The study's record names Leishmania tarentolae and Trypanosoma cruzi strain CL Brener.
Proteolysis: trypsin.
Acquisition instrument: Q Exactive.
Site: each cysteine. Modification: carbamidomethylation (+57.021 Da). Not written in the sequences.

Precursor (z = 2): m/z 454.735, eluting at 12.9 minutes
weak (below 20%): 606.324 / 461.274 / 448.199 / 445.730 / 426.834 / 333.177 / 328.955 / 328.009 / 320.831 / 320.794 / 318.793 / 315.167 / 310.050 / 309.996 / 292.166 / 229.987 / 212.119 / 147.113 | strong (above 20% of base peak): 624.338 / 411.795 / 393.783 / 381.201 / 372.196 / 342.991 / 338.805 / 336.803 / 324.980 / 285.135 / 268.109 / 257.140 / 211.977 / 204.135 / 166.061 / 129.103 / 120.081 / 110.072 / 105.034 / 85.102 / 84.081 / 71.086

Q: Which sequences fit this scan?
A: FHYKEGK - high, 99%

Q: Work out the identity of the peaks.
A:
immonium K-NH3: 84.081
immonium H: 110.072
immonium F: 120.081
y1-H2O: 129.103
y1: 147.113
y2: 204.135
a2: 257.140
b2: 285.135
int YK: 292.166
y3-H2O: 315.167
y3: 333.177
y6-H2O²⁺: 372.196
y6²⁺: 381.201
precursor-H2O²⁺: 445.730
b3: 448.199
y4: 461.274
y5-H2O: 606.324
y5: 624.338

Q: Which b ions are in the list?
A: b2 and b3.

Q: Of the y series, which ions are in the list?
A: y1, y2, y3, y4, y5 and y6.

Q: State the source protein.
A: 40S ribosomal protein S3 (Tc00.1047053430605.29, Q4CUL0, Trypanosoma cruzi), residues 76 to 82 (not unique: other genes encoding it, 1).

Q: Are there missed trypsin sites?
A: It contains 1, located after K4.